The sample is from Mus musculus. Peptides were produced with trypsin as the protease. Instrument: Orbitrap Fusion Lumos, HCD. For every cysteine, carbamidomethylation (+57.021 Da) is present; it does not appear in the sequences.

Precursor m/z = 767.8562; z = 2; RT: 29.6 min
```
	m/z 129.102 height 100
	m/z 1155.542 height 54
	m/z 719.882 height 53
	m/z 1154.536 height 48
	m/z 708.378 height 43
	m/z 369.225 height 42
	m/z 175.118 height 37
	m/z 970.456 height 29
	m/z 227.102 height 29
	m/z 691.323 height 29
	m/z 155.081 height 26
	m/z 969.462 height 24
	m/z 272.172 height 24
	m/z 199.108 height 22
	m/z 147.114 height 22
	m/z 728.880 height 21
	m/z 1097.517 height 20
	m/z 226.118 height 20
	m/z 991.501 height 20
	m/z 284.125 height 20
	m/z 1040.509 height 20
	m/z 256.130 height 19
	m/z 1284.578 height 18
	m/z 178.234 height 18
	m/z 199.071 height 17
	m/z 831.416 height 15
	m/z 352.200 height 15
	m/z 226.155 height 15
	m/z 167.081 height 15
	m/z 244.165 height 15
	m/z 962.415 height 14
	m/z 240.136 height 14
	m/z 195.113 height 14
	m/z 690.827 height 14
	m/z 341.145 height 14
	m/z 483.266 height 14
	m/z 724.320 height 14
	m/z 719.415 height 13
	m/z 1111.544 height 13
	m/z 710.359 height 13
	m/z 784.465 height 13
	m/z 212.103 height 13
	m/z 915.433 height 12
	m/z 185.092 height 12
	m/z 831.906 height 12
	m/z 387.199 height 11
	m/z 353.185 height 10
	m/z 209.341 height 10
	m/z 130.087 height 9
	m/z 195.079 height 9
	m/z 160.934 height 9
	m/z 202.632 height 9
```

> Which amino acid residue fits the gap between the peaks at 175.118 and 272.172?
The match is proline (P): gap 97.054, residue mass 97.053.

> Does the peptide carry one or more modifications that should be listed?
No, none to report.

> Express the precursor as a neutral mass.
1533.698 Da, obtained as 2 × (m/z − 1.00728).

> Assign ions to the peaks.
- y1 +R, 175.118
- y2 +P, 272.172
- y3 +P, 369.225
- y4 +N, 483.266
- y6 +PQ, 708.378
- y8 +CT, 969.462
- y10 +GA, 1097.517
- y11 +G, 1154.536
- y13²⁺ +PE, 690.827
- b2 +PG, 155.081
- y3-NH3, 352.200
- int(GPE), 284.125
- int(GPEG), 341.145
- y11 M+1, 1155.542

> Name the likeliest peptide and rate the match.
{"PGPEGGACTPQNPPR": "99%"}

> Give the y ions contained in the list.
y1, y2, y3, y4, y6, y8, y10, y11 and y13.